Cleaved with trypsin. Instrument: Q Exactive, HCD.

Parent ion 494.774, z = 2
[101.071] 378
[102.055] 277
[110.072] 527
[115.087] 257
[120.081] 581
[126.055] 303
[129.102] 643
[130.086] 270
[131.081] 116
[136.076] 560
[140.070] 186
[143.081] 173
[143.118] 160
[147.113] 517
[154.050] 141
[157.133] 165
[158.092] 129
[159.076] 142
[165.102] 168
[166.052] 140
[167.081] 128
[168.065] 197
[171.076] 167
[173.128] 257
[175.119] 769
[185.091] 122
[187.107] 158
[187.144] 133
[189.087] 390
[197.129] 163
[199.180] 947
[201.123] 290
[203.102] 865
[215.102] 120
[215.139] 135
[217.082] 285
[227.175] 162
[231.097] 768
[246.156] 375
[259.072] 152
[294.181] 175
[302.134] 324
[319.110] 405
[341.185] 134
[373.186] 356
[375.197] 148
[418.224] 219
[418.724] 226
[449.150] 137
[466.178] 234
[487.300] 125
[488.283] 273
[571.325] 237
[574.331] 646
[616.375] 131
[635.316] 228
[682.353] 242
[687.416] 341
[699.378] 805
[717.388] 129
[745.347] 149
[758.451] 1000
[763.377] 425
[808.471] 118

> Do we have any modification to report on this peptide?
Nope.

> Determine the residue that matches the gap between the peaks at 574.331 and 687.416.
Gap 113.085: leucine or isoleucine (L/I), residue mass 113.084.

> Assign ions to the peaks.
- y1, 175.119
- y4, 487.300
- y5, 574.331
- y6, 687.416
- y7, 758.451
- b2, 231.097
- b3, 302.134
- y1-NH3, 158.092
- a2, 203.102
- imm(Q), 101.071
- imm(E), 102.055

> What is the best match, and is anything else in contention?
{"TEALSQALR": "very strong"}

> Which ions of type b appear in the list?
b2 and b3.

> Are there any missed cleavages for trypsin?
No missed cleavages.